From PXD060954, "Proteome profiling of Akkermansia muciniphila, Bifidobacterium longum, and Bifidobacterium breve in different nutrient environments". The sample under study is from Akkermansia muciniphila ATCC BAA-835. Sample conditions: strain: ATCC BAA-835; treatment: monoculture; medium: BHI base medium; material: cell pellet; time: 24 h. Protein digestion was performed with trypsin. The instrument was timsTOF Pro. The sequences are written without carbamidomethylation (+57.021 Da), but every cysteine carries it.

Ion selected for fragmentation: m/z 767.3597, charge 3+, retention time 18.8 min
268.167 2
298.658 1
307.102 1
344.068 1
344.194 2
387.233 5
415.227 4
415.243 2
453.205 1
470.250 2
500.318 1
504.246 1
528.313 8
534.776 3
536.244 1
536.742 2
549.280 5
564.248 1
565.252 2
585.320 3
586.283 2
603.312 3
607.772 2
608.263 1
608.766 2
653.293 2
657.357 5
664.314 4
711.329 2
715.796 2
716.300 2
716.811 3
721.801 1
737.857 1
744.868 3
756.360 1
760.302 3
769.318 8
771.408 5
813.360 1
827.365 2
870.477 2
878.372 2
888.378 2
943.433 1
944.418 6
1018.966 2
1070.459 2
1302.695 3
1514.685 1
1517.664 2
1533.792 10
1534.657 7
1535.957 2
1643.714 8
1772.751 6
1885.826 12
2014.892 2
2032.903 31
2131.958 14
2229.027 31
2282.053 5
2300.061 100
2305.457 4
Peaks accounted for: 549.280 is y4, 664.314 is y5, 827.365 is y6, 1070.459 is y8, 564.248 is y9 2+, 607.772 is y10 2+, 715.796 is y12 2+, 1643.714 is y14, 1772.751 is y15, 1885.826 is y16, 943.433 is y16 2+, 2032.903 is y17, 2131.958 is y18, 711.329 is y18 3+, 2229.027 is y19, 268.167 is b3, 415.227 is b4, 528.313 is b5, 657.357 is b6, 771.408 is b7, 870.477 is b8, 813.360 is y14-H2O 2+, 878.372 is y15-NH3 2+, 2014.892 is y17-H2O, 2300.061 is prec, 344.194 is internal-PVF, 504.246 is internal-FLEN, 716.300 is y12 2+ isotope
Match: APVFLENVSESGGWYDCNKK [99%]
Mods: only the fixed ones
Molecular formula: C102H150N26O33S
Theoretical neutral mass: 2299.0579 Da
Precursor mass error: -0.3 ppm
Intensity explained: 72%
Cleavages seen: 14 of 19
Protein: Ig protease IdeS domain-containing protein (Amuc_1451, B2UL00)
Location: 22-41
Precursor neutral mass: 2299.057 Da
Specificity: one end was not made by the enzyme
Stretches of unproven order: S9-E10, G13-W14, C17-K20